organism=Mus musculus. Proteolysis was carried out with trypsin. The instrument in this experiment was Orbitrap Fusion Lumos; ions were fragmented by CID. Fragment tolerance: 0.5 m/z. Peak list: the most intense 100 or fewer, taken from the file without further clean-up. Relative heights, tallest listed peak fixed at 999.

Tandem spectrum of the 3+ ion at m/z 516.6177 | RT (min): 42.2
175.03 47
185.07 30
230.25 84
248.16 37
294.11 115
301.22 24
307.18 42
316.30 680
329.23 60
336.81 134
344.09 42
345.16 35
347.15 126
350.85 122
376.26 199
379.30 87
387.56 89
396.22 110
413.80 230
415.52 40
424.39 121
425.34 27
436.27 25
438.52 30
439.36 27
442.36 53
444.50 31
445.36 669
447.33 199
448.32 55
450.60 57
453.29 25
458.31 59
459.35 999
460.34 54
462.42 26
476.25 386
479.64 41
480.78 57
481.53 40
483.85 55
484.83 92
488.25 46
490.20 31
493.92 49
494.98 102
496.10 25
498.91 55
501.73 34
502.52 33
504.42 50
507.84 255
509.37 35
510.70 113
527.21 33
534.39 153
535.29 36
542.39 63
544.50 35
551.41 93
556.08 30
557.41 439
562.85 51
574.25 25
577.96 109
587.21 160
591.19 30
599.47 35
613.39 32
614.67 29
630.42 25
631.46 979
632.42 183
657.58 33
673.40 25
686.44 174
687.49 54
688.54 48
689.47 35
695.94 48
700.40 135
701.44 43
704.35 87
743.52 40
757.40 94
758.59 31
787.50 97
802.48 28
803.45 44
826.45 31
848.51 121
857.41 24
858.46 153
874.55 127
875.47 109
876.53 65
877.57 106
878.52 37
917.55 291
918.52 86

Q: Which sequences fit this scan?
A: [TMT6plex]-GHYIGC[Carbamidomethyl]PSAK[TMT6plex] (99%)

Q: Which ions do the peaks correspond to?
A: b3^2 (294.11), y4^2 (316.30), b4^2 (350.85), y1 (376.26), b5^2 (379.30), y5^2 or a2 (396.22), b2 (424.39), b2+i (425.34), y2 (447.33), y2+i (448.32), b6^2 (459.35), b7^2 (507.84), parent-18^3 (510.70), y3 (534.39), y3+i (535.29), b8^2 (551.41), y8^2 (562.85), b9-18^2 (577.96), b3 or b9^2 (587.21), y4-18 (613.39), y4 (631.46), y4+i (632.42), b4 (700.40), b4+i (701.44), b5 (757.40), b5+i (758.59), y6 (848.51), b6 (917.55), b6+i (918.52)